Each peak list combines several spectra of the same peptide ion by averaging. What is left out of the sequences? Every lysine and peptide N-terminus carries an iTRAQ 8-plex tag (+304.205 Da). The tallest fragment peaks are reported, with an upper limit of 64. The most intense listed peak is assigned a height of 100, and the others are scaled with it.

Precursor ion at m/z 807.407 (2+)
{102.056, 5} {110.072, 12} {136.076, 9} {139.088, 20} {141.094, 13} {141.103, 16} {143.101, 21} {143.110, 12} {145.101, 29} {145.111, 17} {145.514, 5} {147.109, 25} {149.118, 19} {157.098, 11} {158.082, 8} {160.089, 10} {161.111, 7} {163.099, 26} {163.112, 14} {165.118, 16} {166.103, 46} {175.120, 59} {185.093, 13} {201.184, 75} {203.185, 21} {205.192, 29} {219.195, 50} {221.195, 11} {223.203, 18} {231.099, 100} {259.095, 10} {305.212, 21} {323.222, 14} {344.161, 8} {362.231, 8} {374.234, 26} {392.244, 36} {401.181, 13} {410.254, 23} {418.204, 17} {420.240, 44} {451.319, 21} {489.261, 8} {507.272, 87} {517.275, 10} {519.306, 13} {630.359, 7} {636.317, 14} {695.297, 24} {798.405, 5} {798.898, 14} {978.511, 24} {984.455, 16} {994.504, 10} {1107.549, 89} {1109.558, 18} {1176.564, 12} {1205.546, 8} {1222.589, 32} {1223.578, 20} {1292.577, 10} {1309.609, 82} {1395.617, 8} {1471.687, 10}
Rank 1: SN(deam)EYANLVGGER, probability 0.99
Formula: C61[13C]7H108N19[15N]O25 | Monoisotopic mass: 1612.8000 Da | Share of listed intensity explained: 34% | Cleavages seen: 7 of 11 | Species: Escherichia coli
Peaks accounted for:
- immonium E, 102.06
- immonium Y, 136.08
- y1, 175.12
- whole tag, 305.21
- y3-NH3, 344.16
- b1, 392.24
- y4-NH3, 401.18
- y4, 418.20
- b2-H2O, 489.26
- b2, 507.27
- y5, 517.28
- y6, 630.36
- b3, 636.32
- p-H2O^2, 798.41
- p-NH3^2, 798.90
- y9, 978.51
- b6, 984.46
- y10, 1107.55
- y11-NH3, 1205.55
- y11, 1222.59
- y11 iso1, 1223.58

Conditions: Species of origin: Escherichia coli. Fragmentation method: HCD.